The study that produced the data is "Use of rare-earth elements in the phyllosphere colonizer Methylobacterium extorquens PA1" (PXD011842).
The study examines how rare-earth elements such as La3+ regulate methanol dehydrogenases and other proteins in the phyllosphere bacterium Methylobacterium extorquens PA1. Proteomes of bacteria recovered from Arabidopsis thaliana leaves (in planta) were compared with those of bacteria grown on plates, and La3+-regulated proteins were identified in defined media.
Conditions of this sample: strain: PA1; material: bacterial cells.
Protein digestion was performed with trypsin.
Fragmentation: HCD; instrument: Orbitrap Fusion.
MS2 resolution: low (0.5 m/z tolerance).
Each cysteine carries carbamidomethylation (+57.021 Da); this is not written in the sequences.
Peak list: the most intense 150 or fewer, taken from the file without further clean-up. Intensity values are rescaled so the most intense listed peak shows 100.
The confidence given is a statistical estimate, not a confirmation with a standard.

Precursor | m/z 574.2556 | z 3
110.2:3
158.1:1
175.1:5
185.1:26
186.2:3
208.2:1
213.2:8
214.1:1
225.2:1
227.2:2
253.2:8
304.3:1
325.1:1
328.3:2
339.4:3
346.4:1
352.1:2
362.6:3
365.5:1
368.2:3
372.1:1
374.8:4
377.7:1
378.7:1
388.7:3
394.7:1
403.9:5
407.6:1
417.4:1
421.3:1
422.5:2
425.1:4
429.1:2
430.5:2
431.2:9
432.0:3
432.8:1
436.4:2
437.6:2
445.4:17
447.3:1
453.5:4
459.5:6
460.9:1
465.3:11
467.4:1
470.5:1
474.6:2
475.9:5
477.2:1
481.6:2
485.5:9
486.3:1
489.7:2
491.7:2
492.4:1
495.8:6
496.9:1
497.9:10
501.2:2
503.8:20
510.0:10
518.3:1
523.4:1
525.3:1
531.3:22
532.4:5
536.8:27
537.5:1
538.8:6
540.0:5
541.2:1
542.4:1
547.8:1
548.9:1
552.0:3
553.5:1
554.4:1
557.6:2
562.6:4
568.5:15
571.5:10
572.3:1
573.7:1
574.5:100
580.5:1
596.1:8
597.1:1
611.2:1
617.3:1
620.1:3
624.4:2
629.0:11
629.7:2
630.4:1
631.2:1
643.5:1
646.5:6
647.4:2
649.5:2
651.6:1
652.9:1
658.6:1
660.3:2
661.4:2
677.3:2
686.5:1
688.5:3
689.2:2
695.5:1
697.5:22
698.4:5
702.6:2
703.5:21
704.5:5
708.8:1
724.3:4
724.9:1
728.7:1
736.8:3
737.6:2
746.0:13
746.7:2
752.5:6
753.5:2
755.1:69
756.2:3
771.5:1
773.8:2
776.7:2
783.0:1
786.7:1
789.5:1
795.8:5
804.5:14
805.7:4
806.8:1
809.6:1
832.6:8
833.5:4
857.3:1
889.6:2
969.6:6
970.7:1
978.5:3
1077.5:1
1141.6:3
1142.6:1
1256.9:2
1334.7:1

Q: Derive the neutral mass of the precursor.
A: Mass (neutral) 1719.745 Da, computed as (m/z − 1.00728) × 3.

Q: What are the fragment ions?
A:
175.1,y1
531.3,y5
646.5,y6
703.5,y7
832.6,y8
969.6,y9
485.5,y9^2
1141.6,y11
571.5,y11^2
629.0,y12^2
697.5,y13^2
755.1,y14^2
503.8,y14^3
804.5,y15^2
536.8,y15^3
213.2,b2
328.3,b3
465.3,b4
580.5,b5
752.5,b7
889.6,b8
445.4,b8^2
510.0,b9^2
596.1,b11^2
624.4,b12^2
459.5,y13-18^3
746.0,y14-18^2
185.1,a2
568.5,precursor-18^3
110.2,imm H
532.4,y5 M+1
647.4,y6 M+1
704.5,y7 M+1
753.5,b7 M+1
833.5,y8 M+1
970.7,y9 M+1
1142.6,y11 M+1

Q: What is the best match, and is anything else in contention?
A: IVDHDGDHEGDGGIER - 0.99

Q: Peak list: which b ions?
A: b2, b3, b4, b5, b7, b8, b9, b11 and b12.

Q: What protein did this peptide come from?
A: Pyrroloquinoline-quinone synthase (pqqCD, A0A2N9ATT5), residues 92 to 107 (shared; other genes: 1).

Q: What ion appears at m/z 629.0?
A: The ion observed at m/z 629.0 is y12^2. It represents the last 12 residues (DGDHEGDGGIER), charge 2+.

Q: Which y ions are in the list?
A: y1, y5, y6, y7, y8, y9, y11, y12, y13, y14 and y15.